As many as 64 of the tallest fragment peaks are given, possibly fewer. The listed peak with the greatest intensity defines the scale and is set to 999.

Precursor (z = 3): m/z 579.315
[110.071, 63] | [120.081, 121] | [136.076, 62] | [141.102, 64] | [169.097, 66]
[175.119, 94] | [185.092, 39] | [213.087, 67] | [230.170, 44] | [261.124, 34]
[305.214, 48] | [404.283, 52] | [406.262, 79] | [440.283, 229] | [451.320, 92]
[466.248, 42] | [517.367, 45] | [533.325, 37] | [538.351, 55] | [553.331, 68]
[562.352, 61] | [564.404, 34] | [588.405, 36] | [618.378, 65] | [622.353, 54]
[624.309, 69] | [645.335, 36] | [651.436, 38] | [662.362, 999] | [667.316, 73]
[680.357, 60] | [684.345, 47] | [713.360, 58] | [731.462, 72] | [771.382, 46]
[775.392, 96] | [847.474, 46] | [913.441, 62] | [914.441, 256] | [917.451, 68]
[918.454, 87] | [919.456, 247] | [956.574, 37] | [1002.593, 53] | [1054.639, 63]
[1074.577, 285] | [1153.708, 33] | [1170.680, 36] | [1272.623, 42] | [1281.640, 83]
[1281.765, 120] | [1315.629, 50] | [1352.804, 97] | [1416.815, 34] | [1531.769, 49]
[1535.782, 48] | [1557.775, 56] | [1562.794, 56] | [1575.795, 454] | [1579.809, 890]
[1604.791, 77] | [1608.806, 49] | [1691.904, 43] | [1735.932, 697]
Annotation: 175.119 y1, 662.362 y6, 404.283 b1, 517.367 b2, 588.405 b3, 1074.577 b7, 645.335 y6-17, 1315.629 y12-17, 1735.932 precursor, 120.081 imm. F, 136.076 imm. Y, 305.214 whole tag
Peptide: (+304.21)-VLATTFDPYLGGR plus a sodium ion in place of a proton (+21.982 Da), site not determined
How sure: 0.40
Also possible: -

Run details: Sampled organism(s): Rattus norvegicus. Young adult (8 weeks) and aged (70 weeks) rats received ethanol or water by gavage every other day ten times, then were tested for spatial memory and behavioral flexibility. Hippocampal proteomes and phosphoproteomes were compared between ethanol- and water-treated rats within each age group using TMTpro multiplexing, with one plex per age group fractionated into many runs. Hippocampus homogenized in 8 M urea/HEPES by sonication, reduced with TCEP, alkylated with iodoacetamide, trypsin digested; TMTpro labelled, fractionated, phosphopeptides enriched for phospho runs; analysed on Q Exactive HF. The protein sample was treated with trypsin for digestion. Which instrument? Q Exactive HF.